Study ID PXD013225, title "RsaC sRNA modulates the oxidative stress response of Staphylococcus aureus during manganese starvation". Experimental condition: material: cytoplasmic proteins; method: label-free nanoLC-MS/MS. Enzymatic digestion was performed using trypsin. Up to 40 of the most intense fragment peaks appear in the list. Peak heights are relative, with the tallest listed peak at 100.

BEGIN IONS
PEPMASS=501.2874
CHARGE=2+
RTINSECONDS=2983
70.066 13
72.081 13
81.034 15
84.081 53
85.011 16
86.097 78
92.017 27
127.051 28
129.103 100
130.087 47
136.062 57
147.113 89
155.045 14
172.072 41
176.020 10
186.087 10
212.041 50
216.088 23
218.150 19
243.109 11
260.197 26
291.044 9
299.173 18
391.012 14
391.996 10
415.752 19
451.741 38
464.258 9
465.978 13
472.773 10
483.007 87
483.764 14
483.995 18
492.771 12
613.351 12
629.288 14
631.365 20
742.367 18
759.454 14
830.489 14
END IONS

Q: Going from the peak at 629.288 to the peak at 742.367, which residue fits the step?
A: For a gap of 113.079, the match is leucine or isoleucine (L/I), with residue mass 113.084.

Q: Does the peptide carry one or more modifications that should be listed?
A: No, there is none to report.

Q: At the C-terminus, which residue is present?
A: K, lysine.

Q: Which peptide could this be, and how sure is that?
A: GNAKEELLK
Est. probability: 99%
Also possible: -

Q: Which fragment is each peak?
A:
147.113 → y1
260.197 → y2
631.365 → y5
759.454 → y6
830.489 → y7
415.752 → y7 2+
472.773 → y8 2+
172.072 → b2
243.109 → b3
629.288 → b6
742.367 → b7
129.103 → y1-H2O
130.087 → y1-NH3
613.351 → y5-H2O
464.258 → y8-NH3 2+
155.045 → b2-NH3
492.771 → precursor-NH3 2+
186.087 → int(NA)
84.081 → immonium K-NH3
86.097 → immonium L/I

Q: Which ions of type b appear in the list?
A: b2, b3, b6 and b7.

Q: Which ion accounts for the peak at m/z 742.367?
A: The annotation at m/z 742.367 is b7, which stands for the first 7 residues (GNAKEEL), charge 1+.

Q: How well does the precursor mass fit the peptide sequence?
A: m/z calculated: 501.2849. Resulting error: +4.9 ppm.

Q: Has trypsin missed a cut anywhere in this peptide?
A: 1 missed, following K4.